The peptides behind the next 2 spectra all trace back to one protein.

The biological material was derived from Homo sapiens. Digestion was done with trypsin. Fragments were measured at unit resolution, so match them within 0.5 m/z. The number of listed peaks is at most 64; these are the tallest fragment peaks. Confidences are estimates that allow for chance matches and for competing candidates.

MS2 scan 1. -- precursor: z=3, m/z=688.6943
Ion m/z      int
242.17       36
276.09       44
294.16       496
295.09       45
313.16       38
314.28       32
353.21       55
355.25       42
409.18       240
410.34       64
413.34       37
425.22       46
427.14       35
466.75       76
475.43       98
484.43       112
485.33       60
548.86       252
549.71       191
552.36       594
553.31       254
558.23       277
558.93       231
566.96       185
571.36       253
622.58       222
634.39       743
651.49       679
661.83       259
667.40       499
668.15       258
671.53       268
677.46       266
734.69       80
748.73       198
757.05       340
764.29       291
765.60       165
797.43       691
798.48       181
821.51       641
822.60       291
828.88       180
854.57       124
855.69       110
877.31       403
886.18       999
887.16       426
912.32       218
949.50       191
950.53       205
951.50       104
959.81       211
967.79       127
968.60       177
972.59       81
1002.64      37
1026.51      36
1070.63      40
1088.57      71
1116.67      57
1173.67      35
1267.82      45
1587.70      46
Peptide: LKLEAELGNM[Oxidation]QGLVE[Methyl]DFK
Est. probability: 0.90
Annotated peaks: 242.17 [b2] | 276.09 [y2-18] | 294.16 [y2] | 355.25 [b3] | 409.18 [y3] | 410.34 [y3 iso1] | 475.43 [y8^2] | 484.43 [b4] | 548.86 [y9^2] | 552.36 [y4] | 553.31 [y4 iso1] | 558.23 [b10^2] | 622.58 [b11^2] | 634.39 [y11^2] | 667.40 [b6-17] | 757.05 [b14^2] | 764.29 [y6] | 797.43 [b7] | 798.48 [b7 iso1] | 821.51 [y7] | 822.60 [y7 iso1] | 828.88 [b15^2] | 854.57 [b8] | 877.31 [b16-18^2 or b16-17^2] | 886.18 [b16^2] | 912.32 [y16^2] | 949.50 [y8] | 950.53 [b17-18^2 or b9-18] | 959.81 [b17^2] | 968.60 [b9] | 1267.82 [y11]

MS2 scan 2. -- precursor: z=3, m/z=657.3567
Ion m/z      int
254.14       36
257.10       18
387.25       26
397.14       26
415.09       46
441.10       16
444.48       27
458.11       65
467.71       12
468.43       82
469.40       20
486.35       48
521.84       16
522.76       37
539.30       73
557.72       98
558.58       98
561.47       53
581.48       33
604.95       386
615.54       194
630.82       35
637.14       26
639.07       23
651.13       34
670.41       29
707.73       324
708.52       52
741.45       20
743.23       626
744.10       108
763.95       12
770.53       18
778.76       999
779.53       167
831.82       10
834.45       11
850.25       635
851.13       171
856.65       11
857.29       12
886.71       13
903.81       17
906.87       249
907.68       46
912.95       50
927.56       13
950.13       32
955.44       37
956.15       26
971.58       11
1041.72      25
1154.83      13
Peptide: ASLE[Methyl]AAIADAEQRGELAIK
Est. probability: 0.90
Annotated peaks: 444.48 [y4] | 458.11 [y8^2] | 468.43 [b5-18] | 469.40 [b5-18 iso1] | 486.35 [b5] | 522.76 [y9^2] | 557.72 [b6 or y10^2] | 604.95 [y17^3] | 615.54 [y11^2] | 651.13 [y12^2] | 670.41 [b7] | 707.73 [y13^2] | 743.23 [y14^2] | 778.76 [y15^2] | 850.25 [y16^2] | 856.65 [b9] | 906.87 [y17^2] | 912.95 [b18^2] | 950.13 [y18^2]

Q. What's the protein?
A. Keratin, type II cytoskeletal 8 (KRT8, P05787).

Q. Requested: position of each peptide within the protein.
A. LKLEAELGNMQGLVEDFK (159-176), ASLEAAIADAEQRGELAIK (329-347).

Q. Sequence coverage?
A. 8% of the protein: 37 of 483 residues.